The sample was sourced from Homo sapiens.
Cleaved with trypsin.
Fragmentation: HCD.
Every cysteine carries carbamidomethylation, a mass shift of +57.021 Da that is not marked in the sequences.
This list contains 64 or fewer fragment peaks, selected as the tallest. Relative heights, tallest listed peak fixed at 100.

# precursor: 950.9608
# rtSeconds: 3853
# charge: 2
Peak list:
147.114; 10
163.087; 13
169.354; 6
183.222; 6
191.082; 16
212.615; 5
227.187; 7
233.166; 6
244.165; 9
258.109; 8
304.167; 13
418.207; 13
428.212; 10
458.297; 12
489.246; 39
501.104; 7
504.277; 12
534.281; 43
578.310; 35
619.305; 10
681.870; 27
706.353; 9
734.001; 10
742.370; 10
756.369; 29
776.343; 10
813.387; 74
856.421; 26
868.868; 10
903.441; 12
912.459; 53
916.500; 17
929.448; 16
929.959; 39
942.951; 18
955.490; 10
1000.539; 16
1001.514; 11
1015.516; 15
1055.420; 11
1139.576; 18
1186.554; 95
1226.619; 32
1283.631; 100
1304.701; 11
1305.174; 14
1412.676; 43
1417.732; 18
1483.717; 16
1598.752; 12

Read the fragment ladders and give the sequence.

Precursor m/z = 950.9608, charge = 2+, neutral mass = 1899.907 Da.

y-ion series, C-terminus onward, starting at 19.018 (water plus a proton):
y(n) 504.277: +485.259 = a gap (residues unknown)
y(n) 619.305: +115.028 = D
y(n) 756.369: +137.064 = H
y(n) 813.387: +57.018 = G
y(n) 912.459: +99.072 = V
y(n) 1139.576: +227.117 = possibly L/I + N, or Q + V (order not shown)
y(n) 1226.619: +87.043 = S
y(n) 1283.631: +57.012 = G
y(n) 1412.676: +129.045 = E
y(n) 1483.717: +71.041 = A
Delta mass, final y ion to intact peptide (MH+): 417.20 = a gap (residues unknown)

Beginning at a proton (1.007), read the b ions from the N-terminus:
b1 191.082: +190.075 = F with the terminal +43.01
b2 304.167: +113.085 = L/I
b3 418.207: +114.040 = N
b4 489.246: +71.039 = A

Putting the steps together: [Carbamyl]-FLNAEGS<227.117>VGHD<485.259>. This is not a full sequence. L stands for leucine or isoleucine, which have the same mass.

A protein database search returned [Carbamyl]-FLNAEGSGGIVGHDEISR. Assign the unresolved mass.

227.117 = GGI (calculated 227.127)
485.259 = EISR (calculated 485.260)
Its calculated mass is 1899.908 Da, and the precursor gives 1899.907.

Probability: 99%
Assigned peaks:
* 163.09 = a1+
* 191.08 = b1+
* 258.11 = internal-AEG
* 304.17 = b2+
* 418.21 = b3+
* 428.21 = internal-LNAE
* 489.25 = b4+
* 504.28 = y4+
* 619.31 = y5+
* 742.37 = y15++
* 756.37 = y6+
* 813.39 = y7+
* 912.46 = y8+
* 1139.58 = y11+
* 1226.62 = y12+
* 1283.63 = y13+
* 1412.68 = y14+
* 1483.72 = y15+